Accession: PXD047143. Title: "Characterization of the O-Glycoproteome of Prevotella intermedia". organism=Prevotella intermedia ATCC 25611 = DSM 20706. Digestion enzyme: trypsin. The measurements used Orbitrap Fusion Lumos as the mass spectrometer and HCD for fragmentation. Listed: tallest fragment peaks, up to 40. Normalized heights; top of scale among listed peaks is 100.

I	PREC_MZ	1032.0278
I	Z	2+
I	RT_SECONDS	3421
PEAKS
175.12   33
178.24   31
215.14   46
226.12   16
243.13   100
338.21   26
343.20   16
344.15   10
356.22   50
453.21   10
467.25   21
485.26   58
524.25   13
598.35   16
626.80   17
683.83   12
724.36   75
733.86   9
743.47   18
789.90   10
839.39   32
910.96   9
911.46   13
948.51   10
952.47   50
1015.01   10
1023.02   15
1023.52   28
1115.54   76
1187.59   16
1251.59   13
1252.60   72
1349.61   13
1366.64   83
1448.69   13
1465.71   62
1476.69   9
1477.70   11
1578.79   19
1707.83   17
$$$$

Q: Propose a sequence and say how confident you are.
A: ELLEIVNHYLDSLAYDR (firm)

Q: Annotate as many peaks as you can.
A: {"175.12": "y1", "453.21": "y3", "524.25": "y4", "724.36": "y6", "839.39": "y7", "952.47": "y8", "1115.54": "y9", "1252.60": "y10", "626.80": "y10^2+", "1366.64": "y11", "683.83": "y11^2+", "1465.71": "y12", "1578.79": "y13", "789.90": "y13^2+", "1707.83": "y14", "910.96": "y15^2+", "243.13": "b2", "356.22": "b3", "485.26": "b4", "598.35": "b5", "948.51": "b8", "1349.61": "y11-17", "1448.69": "y12-17", "338.21": "b3-18", "467.25": "b4-18", "215.14": "a2", "1023.02": "parent-18^2+", "1023.52": "parent-17^2+", "911.46": "y15^2+ isotope"}

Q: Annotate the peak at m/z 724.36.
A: Identity of m/z 724.36: y6 - the last 6 residues (SLAYDR), charge 1+.

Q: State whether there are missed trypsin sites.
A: None present.

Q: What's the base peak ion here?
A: The ion observed at m/z 243.13 is b2. It represents the first 2 residues (EL), charge 1+.